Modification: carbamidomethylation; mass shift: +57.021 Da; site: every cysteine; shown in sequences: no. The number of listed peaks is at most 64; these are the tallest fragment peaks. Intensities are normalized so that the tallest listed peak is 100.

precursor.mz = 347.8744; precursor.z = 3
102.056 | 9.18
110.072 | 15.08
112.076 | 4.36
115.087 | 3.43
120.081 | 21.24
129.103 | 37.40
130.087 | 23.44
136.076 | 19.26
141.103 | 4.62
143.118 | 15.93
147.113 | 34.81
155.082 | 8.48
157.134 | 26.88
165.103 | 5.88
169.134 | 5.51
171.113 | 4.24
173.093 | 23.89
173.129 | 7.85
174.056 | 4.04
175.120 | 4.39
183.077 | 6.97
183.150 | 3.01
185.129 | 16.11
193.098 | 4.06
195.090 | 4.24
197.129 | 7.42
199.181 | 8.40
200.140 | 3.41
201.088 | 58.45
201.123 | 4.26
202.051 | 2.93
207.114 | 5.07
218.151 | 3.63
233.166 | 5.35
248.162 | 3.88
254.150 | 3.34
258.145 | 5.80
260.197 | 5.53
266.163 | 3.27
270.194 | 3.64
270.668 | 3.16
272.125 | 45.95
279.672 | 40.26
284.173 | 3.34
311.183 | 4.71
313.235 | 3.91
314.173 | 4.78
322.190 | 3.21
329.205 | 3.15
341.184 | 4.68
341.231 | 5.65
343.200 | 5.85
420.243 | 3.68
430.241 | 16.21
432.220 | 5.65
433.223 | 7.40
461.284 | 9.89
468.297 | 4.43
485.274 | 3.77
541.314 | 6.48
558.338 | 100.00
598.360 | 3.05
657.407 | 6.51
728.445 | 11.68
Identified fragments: y_1 (147.113); y_2 (248.162); y_4 (461.284); y_5 (558.338); y_5 2+ (279.672); y_6 (657.407); y_6 2+ (329.205); y_7 (728.445); b_2 (185.129); b_3 (314.173); y_1-H2O (129.103); y_1-NH3 (130.087); y_5-NH3 (541.314); y_5-H2O 2+ (270.668); y_8-H2O 2+ (420.243); a_2 (157.134); internal VPG (254.150); internal AEA (272.125); internal PGR (311.183); Imm-E (102.056)
Best candidate: IAEAVPGRTK
Conf.: 0.99
Chemical formula: C45H80N14O14 | Theoretical neutral mass: 1040.5978 Da | Backbone bonds with an ion: 7 of 9 | Protein match: DnaJ homolog subfamily C member 2 (DNAJC2, Q99543) | Observed mass: 1040.601 Da | Residues the ladder does not order: I1-A2, G7-R8

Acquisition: In terms of species, the sample is from Homo sapiens. Sample conditions: material: colorectal tissue, microdissected cells (FFPE); clinical group: cancer. Proteins were proteolysed with trypsin. Ions fragmented via HCD.